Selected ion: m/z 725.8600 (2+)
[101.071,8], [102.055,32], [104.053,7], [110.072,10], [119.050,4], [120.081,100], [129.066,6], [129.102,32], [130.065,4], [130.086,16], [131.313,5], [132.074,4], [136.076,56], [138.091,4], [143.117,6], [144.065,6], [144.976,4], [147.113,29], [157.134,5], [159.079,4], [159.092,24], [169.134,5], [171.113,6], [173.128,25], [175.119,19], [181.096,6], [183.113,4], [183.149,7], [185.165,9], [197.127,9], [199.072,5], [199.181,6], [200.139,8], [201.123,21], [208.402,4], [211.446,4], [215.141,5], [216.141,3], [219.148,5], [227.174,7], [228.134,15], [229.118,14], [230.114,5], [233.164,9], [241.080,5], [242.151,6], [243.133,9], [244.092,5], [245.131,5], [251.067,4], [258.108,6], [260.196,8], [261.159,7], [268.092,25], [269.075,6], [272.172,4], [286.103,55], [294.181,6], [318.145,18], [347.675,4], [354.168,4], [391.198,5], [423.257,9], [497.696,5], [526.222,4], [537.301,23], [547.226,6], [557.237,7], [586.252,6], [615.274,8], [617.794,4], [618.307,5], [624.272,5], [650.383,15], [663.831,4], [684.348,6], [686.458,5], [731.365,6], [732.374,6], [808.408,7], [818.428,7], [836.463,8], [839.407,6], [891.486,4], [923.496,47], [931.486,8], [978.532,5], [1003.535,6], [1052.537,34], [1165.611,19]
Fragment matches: y1 +K = 147.113; y2 +L = 260.196; y3 +Y = 423.257; y4 +N = 537.301; y5 +L = 650.383; y6 +W = 836.463; y7 +S = 923.496; y8 +E = 1052.537; y9 +L = 1165.611; b2 +(ac)-EN = 286.103; y1-H2O = 129.102; y1-NH3 = 130.086; b2-H2O = 268.092; b2-NH3 = 269.075; a1 = 144.065; a2 = 258.108; int LNY = 391.198; Imm-E = 102.055; Imm-Y = 136.076; Imm-W = 159.092
Candidate peptides:
1. (ac)-ENLESWLNYLK (prob. 90%)
Mods: acetylation on the N-terminus | Formula: C67H99N15O21 | Calculated mass: 1449.7140 Da | Cleavages seen: 9 of 10

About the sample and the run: The sample originates from Homo sapiens. Sample conditions: material: cultured cells; medium: RPMI 1640 with 10% fetal calf serum. The proteins had been digested by trypsin. How were the ions fragmented? By HCD.